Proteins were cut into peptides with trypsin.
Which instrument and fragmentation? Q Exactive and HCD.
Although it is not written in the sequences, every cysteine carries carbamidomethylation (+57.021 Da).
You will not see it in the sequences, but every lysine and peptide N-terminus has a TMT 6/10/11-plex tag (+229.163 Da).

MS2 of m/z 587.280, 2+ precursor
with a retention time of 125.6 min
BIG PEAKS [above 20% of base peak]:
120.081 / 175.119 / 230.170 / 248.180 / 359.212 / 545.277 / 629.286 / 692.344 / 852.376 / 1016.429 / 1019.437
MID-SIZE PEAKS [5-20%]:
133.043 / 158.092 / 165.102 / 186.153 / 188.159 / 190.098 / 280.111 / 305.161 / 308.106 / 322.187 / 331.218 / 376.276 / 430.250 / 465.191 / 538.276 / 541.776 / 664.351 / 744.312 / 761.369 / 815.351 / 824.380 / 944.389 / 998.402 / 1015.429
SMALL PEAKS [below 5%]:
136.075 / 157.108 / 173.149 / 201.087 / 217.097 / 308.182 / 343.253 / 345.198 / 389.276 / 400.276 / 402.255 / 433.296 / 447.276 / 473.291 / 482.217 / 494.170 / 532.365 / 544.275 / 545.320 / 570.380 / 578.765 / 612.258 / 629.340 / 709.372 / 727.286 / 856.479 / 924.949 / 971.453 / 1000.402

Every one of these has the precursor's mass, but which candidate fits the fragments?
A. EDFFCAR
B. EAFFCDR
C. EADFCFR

Answer: C (EADFCFR).

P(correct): 99%
Annotation:
120.081,immonium F
133.043,immonium C(cam)
157.108,y1-H2O
158.092,y1-NH3
175.119,y1
230.170,intact tag
280.111,FC-CO internal
305.161,y2-NH3
308.106,FC internal
322.187,y2
331.218,a1
359.212,b1
402.255,a2
430.250,b2
465.191,y3-NH3
482.217,y3
494.170,ADFC internal
545.277,b3
578.765,precursor-NH3++
612.258,y4-NH3
629.286,y4
664.351,a4
692.344,b4
727.286,y5-NH3
744.312,y5
815.351,y6
824.380,a5
852.376,b5